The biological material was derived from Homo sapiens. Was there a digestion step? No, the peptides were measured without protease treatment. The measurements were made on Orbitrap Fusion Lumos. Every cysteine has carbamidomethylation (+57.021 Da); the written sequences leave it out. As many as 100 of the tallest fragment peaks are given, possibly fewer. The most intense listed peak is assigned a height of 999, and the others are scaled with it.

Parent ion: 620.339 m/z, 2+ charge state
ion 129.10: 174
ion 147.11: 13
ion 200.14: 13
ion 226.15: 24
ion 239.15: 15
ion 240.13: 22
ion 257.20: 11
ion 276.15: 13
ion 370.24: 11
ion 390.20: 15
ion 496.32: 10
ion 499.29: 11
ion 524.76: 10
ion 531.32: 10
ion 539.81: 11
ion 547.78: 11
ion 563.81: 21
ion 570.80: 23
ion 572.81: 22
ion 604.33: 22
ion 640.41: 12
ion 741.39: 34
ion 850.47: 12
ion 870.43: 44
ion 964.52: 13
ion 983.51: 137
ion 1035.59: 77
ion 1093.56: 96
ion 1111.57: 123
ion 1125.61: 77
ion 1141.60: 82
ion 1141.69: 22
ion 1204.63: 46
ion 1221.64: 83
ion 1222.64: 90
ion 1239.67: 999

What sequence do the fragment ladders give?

Converting the precursor at m/z 620.339 (2+) to neutral mass gives 1238.663 Da.

The y series is read from the C-terminus and starts from water plus a proton (19.018):
y1 147.11: +128.09 = K
y2 276.15: +129.04 = E
y3 390.20: +114.05 = N
y5 604.33: +214.13 = a gap that could be L/I + T
y6 741.39: +137.06 = H
y7 870.43: +129.04 = E
y8 983.51: +113.08 = L/I
y9 1111.57: +128.06 = Q
From the final y ion to the full peptide (MH+): 128.10 = K

For the b series, read from the N-terminus and start from a proton (1.007):
b? 370.24: +369.23 = a gap, not read here
b? 499.29: +129.05 = E
b? 850.47: +351.18 = a gap, not read here
b? 964.52: +114.05 = N
b? 1093.56: +129.04 = E
Between the last b ion and the whole peptide (MH+ - H2O): 128.10 = K

Result: KQLEH[gap 214.13]NEK, incomplete where a mass is shown. L = Leu or Ile.

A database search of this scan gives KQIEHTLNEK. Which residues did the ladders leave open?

Gap 214.13 -> TL (214.132)
Total: 1238.662 Da calculated, 1238.663 Da from the precursor.

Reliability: 99%
Fragment matches: 129.10 -> y1-H2O; 147.11 -> y1; 239.15 -> b2-H2O; 240.13 -> b2-NH3; 276.15 -> y2; 370.24 -> b3; 390.20 -> y3; 499.29 -> b4; 547.78 -> y9-NH3^2+; 604.33 -> y5; 741.39 -> y6; 850.47 -> b7; 870.43 -> y7; 964.52 -> b8; 983.51 -> y8; 1093.56 -> b9; 1111.57 -> y9; 1239.67 -> p